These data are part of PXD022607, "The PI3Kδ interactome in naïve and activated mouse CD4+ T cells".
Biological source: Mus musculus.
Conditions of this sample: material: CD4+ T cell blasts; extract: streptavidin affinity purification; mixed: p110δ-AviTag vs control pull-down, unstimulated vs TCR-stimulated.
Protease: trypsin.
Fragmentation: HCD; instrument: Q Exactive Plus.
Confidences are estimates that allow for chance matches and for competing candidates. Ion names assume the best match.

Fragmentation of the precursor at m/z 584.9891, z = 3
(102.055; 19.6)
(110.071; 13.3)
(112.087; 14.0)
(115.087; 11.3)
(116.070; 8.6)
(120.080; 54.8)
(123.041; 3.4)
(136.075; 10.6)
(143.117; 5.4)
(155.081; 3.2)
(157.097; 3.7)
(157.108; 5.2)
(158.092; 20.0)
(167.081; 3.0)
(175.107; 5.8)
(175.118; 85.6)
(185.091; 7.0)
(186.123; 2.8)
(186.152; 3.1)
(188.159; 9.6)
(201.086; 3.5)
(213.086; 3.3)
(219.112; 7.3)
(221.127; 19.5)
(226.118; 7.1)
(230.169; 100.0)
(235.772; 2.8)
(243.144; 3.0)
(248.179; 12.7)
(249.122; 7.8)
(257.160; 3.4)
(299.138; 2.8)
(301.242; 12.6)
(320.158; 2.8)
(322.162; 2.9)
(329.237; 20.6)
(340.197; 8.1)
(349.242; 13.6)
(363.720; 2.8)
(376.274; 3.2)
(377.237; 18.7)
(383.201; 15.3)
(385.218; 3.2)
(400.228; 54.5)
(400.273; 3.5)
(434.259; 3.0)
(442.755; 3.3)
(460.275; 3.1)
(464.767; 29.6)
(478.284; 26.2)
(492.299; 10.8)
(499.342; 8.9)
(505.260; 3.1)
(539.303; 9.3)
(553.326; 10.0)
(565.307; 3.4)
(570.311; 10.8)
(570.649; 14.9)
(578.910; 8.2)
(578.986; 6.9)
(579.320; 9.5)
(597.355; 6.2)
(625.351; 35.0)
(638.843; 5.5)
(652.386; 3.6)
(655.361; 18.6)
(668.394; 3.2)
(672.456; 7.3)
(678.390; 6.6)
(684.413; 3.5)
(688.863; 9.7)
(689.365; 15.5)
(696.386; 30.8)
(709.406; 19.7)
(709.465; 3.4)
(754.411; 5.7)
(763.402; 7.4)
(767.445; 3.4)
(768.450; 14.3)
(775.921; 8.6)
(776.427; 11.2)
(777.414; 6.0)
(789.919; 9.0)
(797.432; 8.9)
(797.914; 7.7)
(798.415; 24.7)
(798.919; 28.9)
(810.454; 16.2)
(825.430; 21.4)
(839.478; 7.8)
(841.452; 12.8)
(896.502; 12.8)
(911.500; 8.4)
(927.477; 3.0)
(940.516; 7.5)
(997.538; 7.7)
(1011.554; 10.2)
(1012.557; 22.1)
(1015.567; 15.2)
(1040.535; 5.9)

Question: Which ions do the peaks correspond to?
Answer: 175.118 is y1 +R, 400.228 is y4 +PGA, 363.720 is y7^2 +GLR, 464.767 is y9^2 +TT, 688.863 is y13^2, 377.237 is b1 +[+229.1629]-F, 478.284 is b2 +T, 625.351 is b3 +F, 696.386 is b4 +A, 825.430 is b5 +E, 754.411 is b12^2, 789.919 is b13^2 +A, 157.108 is y1-H2O, 158.092 is y1-NH3, 383.201 is y4-NH3, 539.303 is y5-NH3, 652.386 is y6-NH3, 709.406 is y7-NH3, 810.454 is y8-NH3, 911.500 is y9-NH3, 1040.535 is y10-NH3, 460.275 is b2-H2O, 349.242 is a1, 597.355 is a3, 668.394 is a4, 797.432 is a5, 578.986 is precursor-H2O^3, 155.081 is internal-PG, 201.086 is internal-AE, 219.112 is internal-FA, 221.127 is internal-TF-CO, 226.118 is internal-PGA, 249.122 is internal-TF, 320.158 is internal-TFA, 102.055 is immonium E, 112.087 is immonium R-NH3, 120.080 is immonium F, 230.169 is cleaved tag, 579.320 is precursor-H2O^3 13C, 689.365 is y13^2 13C

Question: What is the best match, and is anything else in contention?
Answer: [+229.1629]-FTFAETTGLRPGAR
Confidence: 0.99

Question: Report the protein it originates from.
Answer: Signal-induced proliferation-associated protein 1 (Sipa1, P46062), residues 709 to 722.

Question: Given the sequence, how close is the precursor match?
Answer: Calculated m/z: 584.9913; error: -3.8 ppm.

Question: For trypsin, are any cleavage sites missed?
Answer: No missed cleavages.

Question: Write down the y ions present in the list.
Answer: y1, y4, y7, y9 and y13.